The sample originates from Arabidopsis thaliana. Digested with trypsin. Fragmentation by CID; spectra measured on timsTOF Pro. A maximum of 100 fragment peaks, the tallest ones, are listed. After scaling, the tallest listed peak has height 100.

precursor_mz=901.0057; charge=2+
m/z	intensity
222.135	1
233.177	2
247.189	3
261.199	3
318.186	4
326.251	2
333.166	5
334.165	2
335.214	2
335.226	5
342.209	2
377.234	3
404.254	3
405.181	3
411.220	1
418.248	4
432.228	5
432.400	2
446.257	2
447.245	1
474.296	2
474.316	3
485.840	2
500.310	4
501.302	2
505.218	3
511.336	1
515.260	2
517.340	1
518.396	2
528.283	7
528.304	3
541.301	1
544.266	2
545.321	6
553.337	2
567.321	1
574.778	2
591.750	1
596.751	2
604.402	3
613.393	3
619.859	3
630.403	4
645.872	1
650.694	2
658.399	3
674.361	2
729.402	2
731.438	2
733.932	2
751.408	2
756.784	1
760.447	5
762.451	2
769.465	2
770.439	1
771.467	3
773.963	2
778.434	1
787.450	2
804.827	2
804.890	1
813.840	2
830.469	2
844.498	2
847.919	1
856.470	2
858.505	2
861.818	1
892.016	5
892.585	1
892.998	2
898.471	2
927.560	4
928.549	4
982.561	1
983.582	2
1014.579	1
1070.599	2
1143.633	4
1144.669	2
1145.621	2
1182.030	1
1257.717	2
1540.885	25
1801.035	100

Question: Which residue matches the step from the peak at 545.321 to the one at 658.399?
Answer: With a residue mass of 113.084, leucine or isoleucine (L/I) matches the gap of 113.078.

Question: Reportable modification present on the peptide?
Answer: Negative.

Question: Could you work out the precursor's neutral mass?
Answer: Multiplying (m/z − 1.00728) by 2 gives a neutral mass of 1799.997 Da.

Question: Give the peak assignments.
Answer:
| m/z | ion |
|---|---|
| 474.296 | y4 |
| 731.438 | y6 |
| 927.560 | y8 |
| 1014.579 | y9 |
| 1143.633 | y10 |
| 1540.885 | y14 |
| 318.186 | b3 |
| 545.321 | b5 |
| 658.399 | b6 |
| 787.450 | b7 |
| 1070.599 | b10 |
| 778.434 | b14++ |
| 619.859 | y11-H2O++ |
| 528.283 | b5-NH3 |
| 856.470 | b8-H2O |
| 630.403 | a6 |
| 892.016 | p-H2O++ |
| 1801.035 | p |
| 342.209 | internal VLE |
| 432.228 | internal FGQV |
| 553.337 | internal PVEKV |

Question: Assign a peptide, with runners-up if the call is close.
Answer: IFGQVLESPVEKVEVK
Assignment confidence: almost certain

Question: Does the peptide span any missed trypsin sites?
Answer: 1 in total, after K12.

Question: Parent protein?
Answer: ARM repeat superfamily protein (IMB4, Q8W498), residues 993 to 1008 (not unique: other genes encoding it, 1).

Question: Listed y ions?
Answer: y4, y6, y8, y9, y10 and y14.